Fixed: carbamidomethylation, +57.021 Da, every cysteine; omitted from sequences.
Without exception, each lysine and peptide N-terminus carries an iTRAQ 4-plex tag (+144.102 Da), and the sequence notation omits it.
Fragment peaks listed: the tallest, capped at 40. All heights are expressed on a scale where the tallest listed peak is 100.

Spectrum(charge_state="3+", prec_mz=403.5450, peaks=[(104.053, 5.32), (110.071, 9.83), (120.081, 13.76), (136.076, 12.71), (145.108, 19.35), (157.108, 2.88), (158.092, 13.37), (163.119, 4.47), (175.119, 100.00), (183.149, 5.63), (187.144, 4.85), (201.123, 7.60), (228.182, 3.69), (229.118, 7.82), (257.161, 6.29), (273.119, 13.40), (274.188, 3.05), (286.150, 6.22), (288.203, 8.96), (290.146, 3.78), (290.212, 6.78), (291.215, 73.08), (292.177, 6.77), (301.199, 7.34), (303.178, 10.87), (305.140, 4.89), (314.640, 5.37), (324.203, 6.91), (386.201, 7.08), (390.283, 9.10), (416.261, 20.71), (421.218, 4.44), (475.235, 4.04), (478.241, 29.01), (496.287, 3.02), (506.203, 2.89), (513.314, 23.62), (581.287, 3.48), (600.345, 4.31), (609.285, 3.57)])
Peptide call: FEGMSPLQR
How sure: 99%
Mods: only the fixed ones; Theoretical neutral mass: 1207.6141 Da; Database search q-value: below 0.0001; Precursor neutral mass: 1207.613 Da; Residues the ladder does not order: none
Ions assigned: y1 at 175.12; b3 at 478.24; y4 at 513.31; y3 at 416.26; cleaved tag at 145.11; imm F at 120.08; y1-NH3 at 158.09; y2 at 303.18; b1 at 292.18; y4²⁺ at 257.16; y2-NH3 at 286.15; imm M at 104.05; b2 at 421.22; y5 at 600.35; b4 at 609.29; a4 at 581.29; y4-NH3 at 496.29; y1-H2O at 157.11

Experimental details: Source organism: Mus musculus. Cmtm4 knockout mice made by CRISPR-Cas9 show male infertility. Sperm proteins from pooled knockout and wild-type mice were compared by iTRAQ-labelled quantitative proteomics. Sample details: material: sperm; itraq mix: Cmtm4 knockout and wild type. Digestion: trypsin. The measurements were made on Q Exactive.